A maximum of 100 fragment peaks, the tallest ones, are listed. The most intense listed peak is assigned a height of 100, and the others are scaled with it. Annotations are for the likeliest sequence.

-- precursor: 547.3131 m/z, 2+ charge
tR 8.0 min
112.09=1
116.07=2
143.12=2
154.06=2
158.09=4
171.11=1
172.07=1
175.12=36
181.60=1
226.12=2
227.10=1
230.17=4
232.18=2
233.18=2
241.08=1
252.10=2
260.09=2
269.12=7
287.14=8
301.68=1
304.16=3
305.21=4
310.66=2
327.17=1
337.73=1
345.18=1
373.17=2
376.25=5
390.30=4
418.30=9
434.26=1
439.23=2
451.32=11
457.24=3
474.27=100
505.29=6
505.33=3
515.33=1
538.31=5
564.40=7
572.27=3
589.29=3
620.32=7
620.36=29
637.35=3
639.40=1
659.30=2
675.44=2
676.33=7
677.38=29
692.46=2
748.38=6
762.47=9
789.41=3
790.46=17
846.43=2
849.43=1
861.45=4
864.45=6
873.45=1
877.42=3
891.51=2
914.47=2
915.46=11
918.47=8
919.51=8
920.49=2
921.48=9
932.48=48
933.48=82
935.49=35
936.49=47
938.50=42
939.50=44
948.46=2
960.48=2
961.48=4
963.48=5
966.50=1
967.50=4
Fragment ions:
474.27 y4
175.12 y1
677.38 b4
620.36 b3
790.46 b5
418.30 b1
762.47 a5
919.51 b6
287.14 y2-NH3
676.33 y6
538.31 precursor-H2O++
158.09 y1-NH3
305.21 intact tag
390.30 a1
505.33 b2
457.24 y4-NH3
589.29 y5
304.16 y2
572.27 y5-NH3
659.30 y6-NH3
891.51 a6
260.09 internal SDG
373.17 internal SDGI
112.09 imm(R-NH3)
Suggested sequence: (tmtpro)-LSDGIER
Reliability: 99%
Runners-up: none
Modified residues: a TMTpro tag on the N-terminus
Calculated mass: 1092.6100 Da
Share of listed intensity explained: 39%
Bonds covered: 6 of 6
From protein: C-terminal-binding protein 1 (Ctbp1, O88712)
Location: 207-213
Protein's organism: Mus musculus
Peptide ends: one end was not made by the enzyme

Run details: Organism(s): Mus musculus. The sample: multiplex: pooled TMTpro-16plex channels of mixed experimental conditions. The protein sample was treated with trypsin for digestion. Mass spectrometer Orbitrap Eclipse, fragmentation HCD.